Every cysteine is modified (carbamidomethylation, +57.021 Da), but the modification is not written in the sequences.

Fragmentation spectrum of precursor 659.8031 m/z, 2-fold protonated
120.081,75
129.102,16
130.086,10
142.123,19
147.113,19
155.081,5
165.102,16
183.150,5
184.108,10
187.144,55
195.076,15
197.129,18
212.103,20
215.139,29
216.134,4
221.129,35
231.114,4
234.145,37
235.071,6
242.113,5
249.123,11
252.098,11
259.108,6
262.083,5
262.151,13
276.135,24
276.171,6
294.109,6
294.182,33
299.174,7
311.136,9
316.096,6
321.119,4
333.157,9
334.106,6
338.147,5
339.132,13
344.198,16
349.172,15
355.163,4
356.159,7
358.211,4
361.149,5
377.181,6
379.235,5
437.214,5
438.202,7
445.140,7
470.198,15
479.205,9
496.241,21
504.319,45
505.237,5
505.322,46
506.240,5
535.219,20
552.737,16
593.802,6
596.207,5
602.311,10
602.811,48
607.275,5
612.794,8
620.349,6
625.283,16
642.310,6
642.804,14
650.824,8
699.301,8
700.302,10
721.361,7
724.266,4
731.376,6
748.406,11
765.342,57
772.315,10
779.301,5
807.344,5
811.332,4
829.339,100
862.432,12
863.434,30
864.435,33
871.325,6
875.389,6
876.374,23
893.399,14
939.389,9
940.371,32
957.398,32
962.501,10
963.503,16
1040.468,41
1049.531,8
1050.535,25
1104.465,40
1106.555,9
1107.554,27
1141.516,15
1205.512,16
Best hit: ITFQGM[Oxidation]EFDSK (very high)
Precursor error: +0.4 ppm | Matched intensity: 48% | Backbone bonds with an ion: 10 of 10 | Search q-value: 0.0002 | Protein: Protein TRIGALACTOSYLDIACYLGLYCEROL 5, chloroplastic (KIW84_051389, A0A9D4WJW9) | Location: 66-76 | Taxon: Pisum sativum | Stretches of unproven order: none
Annotated peaks:
mz,ion
147.113,y1
234.145,y2
349.172,y3
496.241,y4
625.283,y5
772.315,y6
829.339,y7
957.398,y8
479.205,y8++
1104.465,y9
552.737,y9++
1205.512,y10
215.139,b2
129.102,y1-H2O
130.086,y1-NH3
216.134,y2-H2O
607.275,y5-H2O
765.342,y7-CH4SO
811.332,y7-H2O
893.399,y8-CH4SO
939.389,y8-H2O
940.371,y8-NH3
470.198,y8-H2O++
1040.468,y9-CH4SO
1141.516,y10-CH4SO
197.129,b2-H2O
344.198,b3-H2O
187.144,a2
316.096,GM[Oxidation]E-H2O internal
333.157,FQG internal
334.106,GM[Oxidation]E internal
377.181,TFQ internal
120.081,imm. F

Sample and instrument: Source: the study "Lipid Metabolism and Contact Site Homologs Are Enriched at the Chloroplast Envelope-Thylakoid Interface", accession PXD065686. The sample analysed here came from Lathyrus oleraceus. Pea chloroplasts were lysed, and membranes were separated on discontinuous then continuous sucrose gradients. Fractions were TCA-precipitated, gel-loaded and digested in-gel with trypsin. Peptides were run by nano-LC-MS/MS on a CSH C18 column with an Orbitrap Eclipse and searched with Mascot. The sample: material: chloroplast membrane fraction; extract: sucrose gradient membrane fraction, in-gel tryptic digest. Digestion of the proteins employed trypsin. The data come from Orbitrap Eclipse.